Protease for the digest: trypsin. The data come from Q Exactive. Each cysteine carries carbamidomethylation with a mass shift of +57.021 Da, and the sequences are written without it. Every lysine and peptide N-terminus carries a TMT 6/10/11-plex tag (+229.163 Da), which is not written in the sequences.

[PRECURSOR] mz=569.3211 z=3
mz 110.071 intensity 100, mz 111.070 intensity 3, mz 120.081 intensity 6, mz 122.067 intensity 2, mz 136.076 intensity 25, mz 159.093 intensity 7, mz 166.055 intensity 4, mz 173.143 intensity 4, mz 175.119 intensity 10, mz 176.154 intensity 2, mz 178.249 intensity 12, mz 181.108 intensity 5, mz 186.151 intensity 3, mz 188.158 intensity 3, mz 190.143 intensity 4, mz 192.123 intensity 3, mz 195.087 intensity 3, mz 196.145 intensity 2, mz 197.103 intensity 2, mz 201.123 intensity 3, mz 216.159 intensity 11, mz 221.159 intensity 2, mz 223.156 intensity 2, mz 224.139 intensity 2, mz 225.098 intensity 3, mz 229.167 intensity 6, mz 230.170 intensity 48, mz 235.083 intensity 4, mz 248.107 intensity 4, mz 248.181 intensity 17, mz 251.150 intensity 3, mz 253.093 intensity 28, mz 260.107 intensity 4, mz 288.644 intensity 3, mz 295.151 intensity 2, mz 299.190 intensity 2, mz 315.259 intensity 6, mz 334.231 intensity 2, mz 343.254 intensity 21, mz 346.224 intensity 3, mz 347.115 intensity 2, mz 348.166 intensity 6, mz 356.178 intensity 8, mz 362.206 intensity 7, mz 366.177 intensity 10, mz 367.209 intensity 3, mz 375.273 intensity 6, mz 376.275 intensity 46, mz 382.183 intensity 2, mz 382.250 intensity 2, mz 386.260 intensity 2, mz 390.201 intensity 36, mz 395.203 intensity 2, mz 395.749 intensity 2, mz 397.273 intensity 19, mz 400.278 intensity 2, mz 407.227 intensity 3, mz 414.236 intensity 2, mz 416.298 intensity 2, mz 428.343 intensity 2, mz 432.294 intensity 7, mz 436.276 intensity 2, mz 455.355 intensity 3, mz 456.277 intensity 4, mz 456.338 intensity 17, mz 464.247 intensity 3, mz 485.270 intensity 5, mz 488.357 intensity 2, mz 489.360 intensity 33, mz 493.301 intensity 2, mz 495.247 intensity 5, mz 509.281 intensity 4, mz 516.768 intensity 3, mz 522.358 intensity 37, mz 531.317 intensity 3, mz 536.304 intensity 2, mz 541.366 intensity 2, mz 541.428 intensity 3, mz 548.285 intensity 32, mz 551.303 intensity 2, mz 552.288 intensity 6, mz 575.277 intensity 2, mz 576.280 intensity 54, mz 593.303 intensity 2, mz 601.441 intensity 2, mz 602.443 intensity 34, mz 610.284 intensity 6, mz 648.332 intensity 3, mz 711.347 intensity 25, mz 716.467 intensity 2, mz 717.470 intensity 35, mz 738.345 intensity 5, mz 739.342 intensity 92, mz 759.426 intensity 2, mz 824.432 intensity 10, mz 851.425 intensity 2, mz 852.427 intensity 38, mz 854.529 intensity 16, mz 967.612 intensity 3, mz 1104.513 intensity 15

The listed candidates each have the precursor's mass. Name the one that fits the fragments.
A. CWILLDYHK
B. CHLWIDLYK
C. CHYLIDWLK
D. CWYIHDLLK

Choice D, CWYIHDLLK.

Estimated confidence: 99%
Identified fragments: y1 (376.275), y2 (489.360), y3 (602.443), y4 (717.470), y5 (854.529), y6 (967.612), b1 (390.201), b2 (576.280), b3 (739.342), b4 (852.427), b5^2+ (495.247), b6 (1104.513), a1 (362.206), a2 (548.285), a3 (711.347), a4 (824.432), internal IH-28 (223.156), internal HD-28 (225.098), internal IH (251.150), internal HD (253.093), internal IHD (366.177), H immonium (110.071), Y immonium (136.076), W immonium (159.093), intact tag (230.170)